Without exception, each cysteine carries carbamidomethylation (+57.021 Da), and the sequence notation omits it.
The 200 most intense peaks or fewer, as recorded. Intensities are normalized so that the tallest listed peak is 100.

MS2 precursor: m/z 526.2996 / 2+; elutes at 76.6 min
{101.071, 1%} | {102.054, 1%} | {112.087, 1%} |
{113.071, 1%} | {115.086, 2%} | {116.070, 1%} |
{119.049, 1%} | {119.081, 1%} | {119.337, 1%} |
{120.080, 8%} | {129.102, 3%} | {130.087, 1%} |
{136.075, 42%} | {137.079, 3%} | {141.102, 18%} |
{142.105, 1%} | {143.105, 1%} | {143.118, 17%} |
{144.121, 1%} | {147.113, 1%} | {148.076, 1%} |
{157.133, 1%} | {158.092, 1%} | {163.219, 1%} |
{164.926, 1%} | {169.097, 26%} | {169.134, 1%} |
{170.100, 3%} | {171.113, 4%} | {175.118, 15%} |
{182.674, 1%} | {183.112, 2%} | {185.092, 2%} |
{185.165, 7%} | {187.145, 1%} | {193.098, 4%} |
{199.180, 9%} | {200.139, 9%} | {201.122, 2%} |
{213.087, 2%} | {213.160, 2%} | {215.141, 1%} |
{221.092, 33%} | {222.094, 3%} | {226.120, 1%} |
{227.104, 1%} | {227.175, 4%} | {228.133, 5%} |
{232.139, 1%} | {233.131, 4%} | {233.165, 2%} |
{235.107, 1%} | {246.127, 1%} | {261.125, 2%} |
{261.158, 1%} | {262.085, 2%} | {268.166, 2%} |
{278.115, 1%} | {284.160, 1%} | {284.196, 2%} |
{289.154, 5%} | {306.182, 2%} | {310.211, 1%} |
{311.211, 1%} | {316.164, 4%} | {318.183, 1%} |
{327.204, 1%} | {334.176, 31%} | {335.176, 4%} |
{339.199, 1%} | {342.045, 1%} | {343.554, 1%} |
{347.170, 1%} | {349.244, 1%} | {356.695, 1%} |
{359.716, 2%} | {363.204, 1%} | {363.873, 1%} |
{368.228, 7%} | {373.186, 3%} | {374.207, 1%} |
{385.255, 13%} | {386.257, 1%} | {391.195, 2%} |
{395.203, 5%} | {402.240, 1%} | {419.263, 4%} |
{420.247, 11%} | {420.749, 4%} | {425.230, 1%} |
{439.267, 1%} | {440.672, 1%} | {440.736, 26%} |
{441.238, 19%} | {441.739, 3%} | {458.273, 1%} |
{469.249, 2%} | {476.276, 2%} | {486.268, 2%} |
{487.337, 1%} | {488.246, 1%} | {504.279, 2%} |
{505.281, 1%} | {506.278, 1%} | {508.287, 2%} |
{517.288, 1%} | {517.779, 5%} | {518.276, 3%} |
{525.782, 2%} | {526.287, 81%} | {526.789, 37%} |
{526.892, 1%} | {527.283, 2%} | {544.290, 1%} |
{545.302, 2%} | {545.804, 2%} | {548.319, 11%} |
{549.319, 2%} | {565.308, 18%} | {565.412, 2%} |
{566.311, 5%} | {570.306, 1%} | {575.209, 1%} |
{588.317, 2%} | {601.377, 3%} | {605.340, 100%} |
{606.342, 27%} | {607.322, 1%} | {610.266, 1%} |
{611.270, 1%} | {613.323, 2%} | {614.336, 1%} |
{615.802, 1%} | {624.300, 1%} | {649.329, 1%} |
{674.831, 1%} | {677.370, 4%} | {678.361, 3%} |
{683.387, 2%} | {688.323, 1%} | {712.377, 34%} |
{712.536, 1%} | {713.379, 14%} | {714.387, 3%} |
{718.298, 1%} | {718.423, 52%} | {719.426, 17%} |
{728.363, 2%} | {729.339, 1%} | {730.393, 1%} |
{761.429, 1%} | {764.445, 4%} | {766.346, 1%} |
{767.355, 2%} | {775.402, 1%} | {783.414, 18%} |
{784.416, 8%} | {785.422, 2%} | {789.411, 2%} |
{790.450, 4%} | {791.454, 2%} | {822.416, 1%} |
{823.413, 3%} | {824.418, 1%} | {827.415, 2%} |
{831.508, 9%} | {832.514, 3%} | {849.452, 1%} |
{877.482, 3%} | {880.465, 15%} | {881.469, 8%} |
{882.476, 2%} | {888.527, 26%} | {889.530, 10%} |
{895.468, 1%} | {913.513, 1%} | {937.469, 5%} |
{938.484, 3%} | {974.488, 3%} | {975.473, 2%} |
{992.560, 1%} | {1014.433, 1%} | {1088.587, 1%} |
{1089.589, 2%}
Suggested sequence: YGLIGYPLR
Estimated probability: 0.99
Formula: C51H78N12O12
Backbone bonds with an ion: 7 of 8
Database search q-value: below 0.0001
Measured neutral mass: 1050.585 Da
Peak assignments: 112.09 is imm R-NH3, 136.08 is imm Y, 137.08 is imm Y iso1, 158.09 is y1-NH3, 175.12 is y1, 193.10 is a2, 199.18 is int. LI-CO, 221.09 is b2, 222.09 is b2 iso1, 227.18 is int. LI, 261.13 is int. YP, 284.20 is int. GLI, 306.18 is a3, 316.16 is b3-H2O, 334.18 is b3, 335.18 is b3 iso1, 359.72 is y6++, 368.23 is y3-NH3, 374.21 is int. YPL, 385.26 is y3, 386.26 is y3 iso1, 486.27 is b5-H2O, 504.28 is b5, 505.28 is b5 iso1, 548.32 is y4, 549.32 is y4 iso1, 588.32 is y5-NH3, 605.34 is y5, 606.34 is y5 iso1, 649.33 is b6-H2O, 718.42 is y6, 719.43 is y6 iso1, 831.51 is y7, 832.51 is y7 iso1, 877.48 is b8, 888.53 is y8, 889.53 is y8 iso1
Probably co-isolated: GLPAFGIYGR, 2+, precursor 525.79. Ions: 171.11 is b2, 232.14 is y2, 268.17 is b3, 395.20 is y3, 508.29 is y4, 565.31 is y5, 712.38 is y6, 783.41 is y7, 880.47 is y8

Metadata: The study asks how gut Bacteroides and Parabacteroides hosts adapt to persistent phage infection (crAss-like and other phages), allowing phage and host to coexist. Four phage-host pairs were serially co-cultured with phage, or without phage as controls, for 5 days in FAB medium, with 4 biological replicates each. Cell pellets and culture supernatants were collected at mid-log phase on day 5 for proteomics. Proteolytic enzyme: trypsin. Data were collected with HCD fragmentation on Orbitrap Exploris 480.